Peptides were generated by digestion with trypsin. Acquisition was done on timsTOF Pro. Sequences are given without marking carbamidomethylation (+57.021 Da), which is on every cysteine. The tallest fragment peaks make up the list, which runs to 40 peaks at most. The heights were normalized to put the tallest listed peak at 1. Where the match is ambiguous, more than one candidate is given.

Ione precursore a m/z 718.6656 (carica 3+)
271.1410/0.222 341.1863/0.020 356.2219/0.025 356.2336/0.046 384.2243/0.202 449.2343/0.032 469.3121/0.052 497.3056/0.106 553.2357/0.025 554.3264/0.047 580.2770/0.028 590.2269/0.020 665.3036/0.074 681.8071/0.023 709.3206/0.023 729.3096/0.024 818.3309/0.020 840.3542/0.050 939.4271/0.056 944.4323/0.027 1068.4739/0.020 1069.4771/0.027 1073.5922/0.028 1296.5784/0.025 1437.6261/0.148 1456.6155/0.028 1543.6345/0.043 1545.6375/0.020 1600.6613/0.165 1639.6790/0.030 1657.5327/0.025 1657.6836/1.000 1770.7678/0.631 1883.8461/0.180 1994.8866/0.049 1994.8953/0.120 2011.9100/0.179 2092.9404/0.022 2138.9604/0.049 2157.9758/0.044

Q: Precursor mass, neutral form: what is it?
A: Multiplying (m/z − 1.00728) by 3 gives a neutral mass of 2152.975 Da.

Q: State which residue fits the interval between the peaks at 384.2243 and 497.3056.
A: The difference is 113.0813, which corresponds to leucine or isoleucine (L/I), residue mass 113.0841.

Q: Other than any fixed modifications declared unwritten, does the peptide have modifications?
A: Nope.

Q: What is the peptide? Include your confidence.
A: {"AAQILGGSCDIEVMEMHHR": 0.99}

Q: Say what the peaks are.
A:
ion	m/z
b3	271.14
b4	384.22
y3	449.23
a5	469.31
b5	497.31
b6	554.33
y4	580.28
y5	709.32
y6	840.35
y7	939.43
y8	1068.47
b11-NH3	1069.48
y10	1296.58
y11	1456.62
y12	1543.63
y13	1600.66
y14-H2O	1639.68
y14	1657.68
y15	1770.77
y16	1883.85
y17-NH3	1994.89
y17	2011.91

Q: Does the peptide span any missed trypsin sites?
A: None present.